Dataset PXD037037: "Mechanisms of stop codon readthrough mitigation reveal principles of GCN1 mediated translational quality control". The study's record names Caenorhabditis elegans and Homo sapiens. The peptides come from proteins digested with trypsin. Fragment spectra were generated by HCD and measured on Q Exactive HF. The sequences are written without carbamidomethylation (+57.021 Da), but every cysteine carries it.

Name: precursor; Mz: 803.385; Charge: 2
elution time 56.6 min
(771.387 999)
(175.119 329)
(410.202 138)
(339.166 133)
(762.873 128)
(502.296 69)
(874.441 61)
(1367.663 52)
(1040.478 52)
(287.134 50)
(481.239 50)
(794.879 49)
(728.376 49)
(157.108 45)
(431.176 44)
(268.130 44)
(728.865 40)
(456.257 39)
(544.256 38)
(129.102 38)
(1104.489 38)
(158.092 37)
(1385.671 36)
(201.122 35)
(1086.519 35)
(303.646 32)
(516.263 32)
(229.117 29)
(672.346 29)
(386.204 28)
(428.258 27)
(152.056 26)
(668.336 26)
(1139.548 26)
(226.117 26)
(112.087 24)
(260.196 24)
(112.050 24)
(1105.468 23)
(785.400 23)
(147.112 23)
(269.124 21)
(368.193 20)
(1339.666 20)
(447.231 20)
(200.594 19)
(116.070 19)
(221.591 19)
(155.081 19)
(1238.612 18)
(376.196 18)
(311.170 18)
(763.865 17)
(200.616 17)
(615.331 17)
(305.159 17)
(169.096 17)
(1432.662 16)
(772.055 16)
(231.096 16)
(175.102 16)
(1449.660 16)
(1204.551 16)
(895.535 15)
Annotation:
175.119,y1 +R
502.296,y4 +VVE
874.441,y7 +GWE
1449.660,y12
456.257,b4
1104.489,b9
157.108,y1-H2O
158.092,y1-NH3
287.134,y2-NH3
386.204,y3-NH3
1086.519,y9-CH4SO
1385.671,y12-CH4SO
1432.662,y12-NH3
668.336,b6-CH4SO
1040.478,b9-CH4SO
1139.548,b10-CH4SO
1238.612,b11-CH4SO
1367.663,b12-CH4SO
428.258,a4
771.387,parent-CH4SO 2+
794.879,parent-NH3 2+
112.087,imm R-NH3
Peptide: RGLEM(ox)EGWEVVER - high
Cleavages seen: 5 of 12
Species: Homo sapiens
Order not fixed by the main ion series: G2-E4, M5-E6, G7-E9, V10-E12